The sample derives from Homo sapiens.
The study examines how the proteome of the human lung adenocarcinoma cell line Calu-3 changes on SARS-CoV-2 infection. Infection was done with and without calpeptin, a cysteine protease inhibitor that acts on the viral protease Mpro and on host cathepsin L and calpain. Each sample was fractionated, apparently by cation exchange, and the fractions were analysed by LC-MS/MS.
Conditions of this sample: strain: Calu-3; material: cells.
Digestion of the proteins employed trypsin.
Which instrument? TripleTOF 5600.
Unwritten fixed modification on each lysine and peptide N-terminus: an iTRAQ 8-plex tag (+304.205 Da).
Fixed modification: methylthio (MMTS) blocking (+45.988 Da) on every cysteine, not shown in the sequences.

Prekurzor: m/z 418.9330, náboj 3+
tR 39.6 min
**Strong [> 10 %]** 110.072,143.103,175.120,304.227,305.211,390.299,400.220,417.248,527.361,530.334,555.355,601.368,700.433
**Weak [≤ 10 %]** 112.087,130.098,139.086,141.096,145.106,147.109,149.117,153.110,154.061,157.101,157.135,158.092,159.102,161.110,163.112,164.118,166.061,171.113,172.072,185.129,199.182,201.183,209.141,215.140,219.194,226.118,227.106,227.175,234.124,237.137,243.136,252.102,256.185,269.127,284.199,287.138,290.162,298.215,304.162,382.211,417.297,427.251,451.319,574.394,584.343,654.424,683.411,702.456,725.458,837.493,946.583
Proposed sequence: LHVAILER
Est. probability: 99%
Lower-ranked matches: none
Mods: only the fixed ones
Elemental formula: C50[13C]7H99N16[15N]O14
Explained intensity: 78%
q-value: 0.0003
Taxon: Homo sapiens
Neutral mass: 1253.777 Da
Residues the ladder does not order: none
Assigned peaks: 110.072 imm(H); 112.087 imm(R-NH3); 157.135 int(AI-CO); 158.092 y1-NH3; 171.113 int(VA); 175.120 y1; 185.129 int(AI); 199.182 int(IL-CO); 209.141 int(HV-CO); 215.140 int(LE-CO); 227.175 int(IL); 237.137 int(HV); 243.136 int(LE); 284.199 int(VAI); 287.138 y2-NH3; 298.215 int(AIL); 304.162 y2; 305.211 whole tag; 390.299 a1; 400.220 y3-NH3; 417.248 y3; 527.361 a2; 530.334 y4; 555.355 b2; 584.343 y5-NH3; 601.368 y5; 654.424 b3; 683.411 y6-NH3; 700.433 y6; 725.458 b4; 837.493 y7